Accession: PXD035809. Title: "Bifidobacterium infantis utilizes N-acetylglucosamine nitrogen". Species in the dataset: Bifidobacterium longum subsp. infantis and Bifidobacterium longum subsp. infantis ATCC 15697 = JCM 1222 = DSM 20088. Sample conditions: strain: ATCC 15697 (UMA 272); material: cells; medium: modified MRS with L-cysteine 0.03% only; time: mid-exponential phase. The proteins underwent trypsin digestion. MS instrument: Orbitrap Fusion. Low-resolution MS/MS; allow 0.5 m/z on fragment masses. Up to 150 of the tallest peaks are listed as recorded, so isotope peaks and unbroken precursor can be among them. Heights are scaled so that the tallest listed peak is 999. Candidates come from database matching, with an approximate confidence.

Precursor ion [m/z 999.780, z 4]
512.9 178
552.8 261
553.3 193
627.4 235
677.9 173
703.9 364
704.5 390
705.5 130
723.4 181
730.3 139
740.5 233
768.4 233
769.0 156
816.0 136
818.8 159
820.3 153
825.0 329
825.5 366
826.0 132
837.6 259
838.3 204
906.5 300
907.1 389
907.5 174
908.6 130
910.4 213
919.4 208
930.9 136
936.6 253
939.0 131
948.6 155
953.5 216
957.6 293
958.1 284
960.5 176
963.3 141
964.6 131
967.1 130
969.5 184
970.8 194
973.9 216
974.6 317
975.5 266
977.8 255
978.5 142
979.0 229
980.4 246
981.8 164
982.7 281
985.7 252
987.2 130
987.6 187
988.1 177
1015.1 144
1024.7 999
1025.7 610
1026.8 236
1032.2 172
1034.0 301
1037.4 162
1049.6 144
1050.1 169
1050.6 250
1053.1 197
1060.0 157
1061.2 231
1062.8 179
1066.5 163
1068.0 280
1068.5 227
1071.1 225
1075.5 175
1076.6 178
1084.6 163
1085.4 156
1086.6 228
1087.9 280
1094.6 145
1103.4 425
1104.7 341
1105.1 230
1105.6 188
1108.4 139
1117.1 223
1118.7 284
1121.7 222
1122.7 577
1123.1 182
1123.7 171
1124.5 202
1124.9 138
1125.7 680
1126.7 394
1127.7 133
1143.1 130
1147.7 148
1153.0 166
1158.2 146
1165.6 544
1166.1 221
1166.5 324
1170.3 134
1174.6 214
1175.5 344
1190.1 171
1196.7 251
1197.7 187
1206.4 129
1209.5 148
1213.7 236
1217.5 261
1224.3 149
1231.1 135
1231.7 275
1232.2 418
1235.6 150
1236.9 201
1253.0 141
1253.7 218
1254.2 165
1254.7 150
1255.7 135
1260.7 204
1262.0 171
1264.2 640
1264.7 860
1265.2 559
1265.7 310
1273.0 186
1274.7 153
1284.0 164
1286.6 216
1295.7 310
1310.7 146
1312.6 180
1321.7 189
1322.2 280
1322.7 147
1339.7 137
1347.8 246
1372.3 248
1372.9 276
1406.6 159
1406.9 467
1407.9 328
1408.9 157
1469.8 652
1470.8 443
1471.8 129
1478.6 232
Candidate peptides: {"VILVNSNPATIMTDPEMADATYIEPIATPILEQIIAK": 0.90}
PTMs: none | Calculated mass: 3995.0887 Da | Intensity explained: 28% | Cleavages seen: 13 of 36 | Protein's organism: Bifidobacterium longum
Ions assigned:
1024.7 y9
1125.7 y10
1469.8 b14
1264.2 y23++
1025.7 y9 isotope
1122.7 b11
1165.6 b22-H2O++
1406.9 y13
1470.8 b14 isotope
1126.7 y10 isotope
703.9 y13++
1104.7 b11-H2O
825.0 y15++
1407.9 y13 isotope
1295.7 b24++
906.5 y16++
837.6 b8
1196.7 y11
1372.3 y25++
740.5 b7
1253.7 b12
1174.6 b22++
1321.7 y24++
1197.7 y11 isotope
723.4 b7-NH3
1050.1 y19++